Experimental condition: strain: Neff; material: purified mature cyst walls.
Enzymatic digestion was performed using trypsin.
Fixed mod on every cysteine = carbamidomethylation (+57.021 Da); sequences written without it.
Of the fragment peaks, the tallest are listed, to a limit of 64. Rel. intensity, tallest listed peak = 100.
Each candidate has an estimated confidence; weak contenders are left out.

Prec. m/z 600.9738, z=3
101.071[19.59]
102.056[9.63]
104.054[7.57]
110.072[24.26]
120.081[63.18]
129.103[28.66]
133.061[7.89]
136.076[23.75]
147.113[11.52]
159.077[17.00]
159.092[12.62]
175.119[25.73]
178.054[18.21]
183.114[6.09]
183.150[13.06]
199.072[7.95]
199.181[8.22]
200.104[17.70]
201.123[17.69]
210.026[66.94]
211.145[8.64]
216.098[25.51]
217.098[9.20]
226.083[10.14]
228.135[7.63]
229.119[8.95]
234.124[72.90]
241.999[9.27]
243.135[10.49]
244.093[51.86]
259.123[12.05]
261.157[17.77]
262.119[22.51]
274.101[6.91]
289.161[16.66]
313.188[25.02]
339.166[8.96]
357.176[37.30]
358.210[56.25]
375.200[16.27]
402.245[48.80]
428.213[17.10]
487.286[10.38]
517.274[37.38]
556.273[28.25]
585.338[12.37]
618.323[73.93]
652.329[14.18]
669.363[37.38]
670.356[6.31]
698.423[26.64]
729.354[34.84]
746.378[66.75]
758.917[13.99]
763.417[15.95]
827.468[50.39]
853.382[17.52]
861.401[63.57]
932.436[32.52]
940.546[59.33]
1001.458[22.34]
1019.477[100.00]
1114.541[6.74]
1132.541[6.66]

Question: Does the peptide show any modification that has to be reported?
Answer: No.

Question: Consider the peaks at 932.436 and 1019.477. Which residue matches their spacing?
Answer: Gap of 87.041 observed, consistent with residue mass 87.032 for serine (S).

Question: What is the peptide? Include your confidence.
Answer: NELAQLLSADQTDLNR
ID confidence: 99%

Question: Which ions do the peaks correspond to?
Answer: 101.071 = imm. Q, 102.056 = imm. E, 159.077 = internal-SA, 175.119 = y1+, 183.114 = internal-LS-H2O, 200.104 = internal-AQ, 201.123 = internal-LS, 216.098 = a2+, 226.083 = b2-H2O+, 228.135 = internal-LN, 229.119 = internal-DL, 243.135 = internal-EL, 244.093 = b2+, 274.101 = internal-SAD, 289.161 = y2+, 313.188 = internal-LAQ, 339.166 = b3-H2O+, 357.176 = b3+, 402.245 = y3+, 428.213 = b4+, 517.274 = y4+, 556.273 = b5+, 618.323 = y5+, 652.329 = b6-NH3+, 669.363 = b6+, 729.354 = y6-NH3+, 746.378 = y6+, 861.401 = y7+, 932.436 = y8+, 1001.458 = y9-H2O+, 1019.477 = y9+, 1114.541 = y10-H2O+, 1132.541 = y10+

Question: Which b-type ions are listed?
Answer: b2, b3, b4, b5 and b6.

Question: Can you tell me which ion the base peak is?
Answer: The ion at m/z 1019.477 is y9+, corresponding to the last 9 residues (SADQTDLNR), charge 1+.